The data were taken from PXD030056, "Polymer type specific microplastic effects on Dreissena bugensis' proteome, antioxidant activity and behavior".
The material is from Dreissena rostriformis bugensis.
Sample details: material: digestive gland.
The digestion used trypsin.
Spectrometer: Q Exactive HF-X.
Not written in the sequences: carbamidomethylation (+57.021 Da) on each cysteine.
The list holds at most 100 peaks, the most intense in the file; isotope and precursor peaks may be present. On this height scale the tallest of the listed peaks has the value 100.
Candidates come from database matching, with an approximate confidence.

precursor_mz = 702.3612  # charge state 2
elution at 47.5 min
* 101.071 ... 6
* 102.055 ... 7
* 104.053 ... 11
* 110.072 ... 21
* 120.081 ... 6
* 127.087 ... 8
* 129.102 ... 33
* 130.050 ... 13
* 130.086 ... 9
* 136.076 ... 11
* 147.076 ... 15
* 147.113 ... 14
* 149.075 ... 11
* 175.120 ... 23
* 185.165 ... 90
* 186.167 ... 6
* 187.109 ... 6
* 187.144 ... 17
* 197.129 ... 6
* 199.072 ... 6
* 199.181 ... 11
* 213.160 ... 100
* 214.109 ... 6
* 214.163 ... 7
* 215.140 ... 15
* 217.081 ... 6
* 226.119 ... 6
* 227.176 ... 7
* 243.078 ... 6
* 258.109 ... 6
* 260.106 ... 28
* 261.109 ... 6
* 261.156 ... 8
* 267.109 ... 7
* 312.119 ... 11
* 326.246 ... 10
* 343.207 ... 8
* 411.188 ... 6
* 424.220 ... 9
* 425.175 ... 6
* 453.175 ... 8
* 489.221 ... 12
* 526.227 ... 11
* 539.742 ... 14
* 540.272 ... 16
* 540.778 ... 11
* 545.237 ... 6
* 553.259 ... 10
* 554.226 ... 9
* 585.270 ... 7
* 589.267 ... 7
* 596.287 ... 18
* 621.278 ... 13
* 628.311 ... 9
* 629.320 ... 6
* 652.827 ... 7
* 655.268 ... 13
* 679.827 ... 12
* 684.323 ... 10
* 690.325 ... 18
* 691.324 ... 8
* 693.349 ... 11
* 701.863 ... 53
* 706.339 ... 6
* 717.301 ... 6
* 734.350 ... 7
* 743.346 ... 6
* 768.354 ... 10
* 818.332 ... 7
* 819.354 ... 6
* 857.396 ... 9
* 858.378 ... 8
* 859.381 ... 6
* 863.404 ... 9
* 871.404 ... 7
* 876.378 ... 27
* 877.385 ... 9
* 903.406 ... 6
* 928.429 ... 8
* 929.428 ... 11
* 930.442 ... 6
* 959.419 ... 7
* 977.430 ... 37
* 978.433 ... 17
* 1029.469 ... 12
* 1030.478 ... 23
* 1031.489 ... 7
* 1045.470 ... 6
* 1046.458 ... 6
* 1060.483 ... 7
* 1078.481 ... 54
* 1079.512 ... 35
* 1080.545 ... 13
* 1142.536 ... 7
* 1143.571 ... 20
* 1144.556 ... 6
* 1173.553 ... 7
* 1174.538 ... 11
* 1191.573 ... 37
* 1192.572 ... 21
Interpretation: VLLTTGEHEYNK
Certainty: confident
Molecular formula: C62H98N16O21; Bonds covered: 11 of 11; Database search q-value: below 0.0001; Order taken from the database: none
Annotated peaks: 102.055 imm. E; 110.072 imm. H; 129.102 y1-H2O; 130.086 y1-NH3; 136.076 imm. Y; 147.113 y1; 185.165 a2; 186.167 a2 13C; 187.144 int LT-CO; 197.129 int LT-H2O; 199.181 int LL-CO; 213.160 b2; 214.163 b2 13C; 215.140 int LT; 227.176 int LL; 261.156 y2; 267.109 int EH; 326.246 b3; 424.220 y3; 453.175 int GEHE; 489.221 y8 2+; 539.742 y9 2+; 553.259 y4; 596.287 y10 2+; 652.827 y11 2+; 690.325 y5; 691.324 y5 13C; 693.349 prec-H2O 2+; 819.354 y6; 858.378 y7-H2O; 859.381 y7-H2O 13C; 876.378 y7; 877.385 y7 13C; 959.419 y8-H2O; 977.430 y8; 978.433 y8 13C; 1060.483 y9-H2O; 1078.481 y9; 1143.571 b10; 1173.553 y10-H2O; 1174.538 y10-NH3; 1191.573 y10; 1192.572 y10 13C